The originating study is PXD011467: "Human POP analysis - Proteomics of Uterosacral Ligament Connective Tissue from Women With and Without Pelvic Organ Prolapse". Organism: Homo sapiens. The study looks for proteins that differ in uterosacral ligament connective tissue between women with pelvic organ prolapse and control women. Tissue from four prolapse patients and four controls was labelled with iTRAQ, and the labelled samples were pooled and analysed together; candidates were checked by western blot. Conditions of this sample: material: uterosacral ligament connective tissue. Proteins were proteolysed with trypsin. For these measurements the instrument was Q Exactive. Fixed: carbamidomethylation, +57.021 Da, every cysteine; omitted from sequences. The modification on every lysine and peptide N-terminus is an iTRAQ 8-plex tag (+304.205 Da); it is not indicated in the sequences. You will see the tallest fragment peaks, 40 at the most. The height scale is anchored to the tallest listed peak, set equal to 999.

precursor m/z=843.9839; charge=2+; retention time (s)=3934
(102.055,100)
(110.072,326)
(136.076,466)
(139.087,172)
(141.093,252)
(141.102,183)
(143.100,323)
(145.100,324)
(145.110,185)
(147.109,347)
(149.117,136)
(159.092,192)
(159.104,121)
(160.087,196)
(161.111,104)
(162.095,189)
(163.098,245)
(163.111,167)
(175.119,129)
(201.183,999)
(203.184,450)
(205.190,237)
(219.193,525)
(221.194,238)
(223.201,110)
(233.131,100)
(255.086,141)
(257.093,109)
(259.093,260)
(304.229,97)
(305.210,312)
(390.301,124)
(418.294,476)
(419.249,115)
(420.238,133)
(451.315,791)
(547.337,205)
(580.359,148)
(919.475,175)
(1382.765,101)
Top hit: LEGWEVFAK 0.95
Calculated monoisotopic mass: 1685.9602 Da | Cleavages seen: 4 of 8 | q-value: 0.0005 | Observed mass: 1685.953 Da | Order not fixed by the main ion series: G3-E5, V6-A8
Marked peaks: {"451.315": "y1", "418.294": "b1", "547.337": "b2", "919.475": "b5", "390.301": "a1", "102.055": "immonium E", "159.092": "immonium W", "305.210": "tag ion"}